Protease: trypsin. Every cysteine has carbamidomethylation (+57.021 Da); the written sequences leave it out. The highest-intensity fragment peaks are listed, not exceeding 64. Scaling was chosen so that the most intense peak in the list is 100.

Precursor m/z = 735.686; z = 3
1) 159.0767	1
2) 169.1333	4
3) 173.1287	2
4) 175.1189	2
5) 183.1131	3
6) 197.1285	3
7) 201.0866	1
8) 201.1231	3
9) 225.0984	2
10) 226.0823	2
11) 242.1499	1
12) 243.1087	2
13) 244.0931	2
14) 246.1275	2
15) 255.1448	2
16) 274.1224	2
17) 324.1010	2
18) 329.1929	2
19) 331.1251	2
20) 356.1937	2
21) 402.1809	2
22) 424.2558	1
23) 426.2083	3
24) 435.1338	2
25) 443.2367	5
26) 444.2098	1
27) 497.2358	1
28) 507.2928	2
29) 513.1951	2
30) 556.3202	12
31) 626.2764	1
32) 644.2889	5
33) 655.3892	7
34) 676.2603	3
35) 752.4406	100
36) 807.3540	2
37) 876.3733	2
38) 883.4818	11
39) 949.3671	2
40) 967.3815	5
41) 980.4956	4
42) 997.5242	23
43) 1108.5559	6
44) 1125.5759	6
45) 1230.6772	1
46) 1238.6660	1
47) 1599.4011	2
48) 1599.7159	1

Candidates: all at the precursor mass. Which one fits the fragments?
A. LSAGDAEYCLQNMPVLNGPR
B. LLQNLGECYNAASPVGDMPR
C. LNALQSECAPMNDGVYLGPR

A fits best. b and y ion matches: 15 for A, 1 for B and 2 for C.

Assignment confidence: secure, 99%
Ion assignments:
| m/z | ion |
|---|---|
| 159.0767 | int SA |
| 169.1333 | int PV-CO |
| 173.1287 | a2 |
| 175.1189 | y1 |
| 183.1131 | b2-H2O |
| 197.1285 | int PV |
| 201.0866 | int AE |
| 201.1231 | b2 |
| 242.1499 | int LQ |
| 243.1087 | int QN |
| 244.0931 | int AGD |
| 246.1275 | int CL-CO |
| 255.1448 | y2-NH3 |
| 274.1224 | int CL |
| 324.1010 | int YC |
| 329.1929 | y3 |
| 331.1251 | int SAGD |
| 356.1937 | int LQN |
| 402.1809 | int CLQ |
| 424.2558 | int PVLN |
| 426.2083 | y4-NH3 |
| 443.2367 | y4 |
| 444.2098 | b5 |
| 497.2358 | b6-H2O |
| 556.3202 | y5 |
| 626.2764 | b7-H2O |
| 644.2889 | b7 |
| 655.3892 | y6 |
| 752.4406 | y7 |
| 807.3540 | b8 |
| 883.4818 | y8 |
| 949.3671 | b9-H2O |
| 967.3815 | b9 |
| 980.4956 | y9-NH3 |
| 997.5242 | y9 |
| 1108.5559 | y10-NH3 |
| 1125.5759 | y10 |
| 1238.6660 | y11 |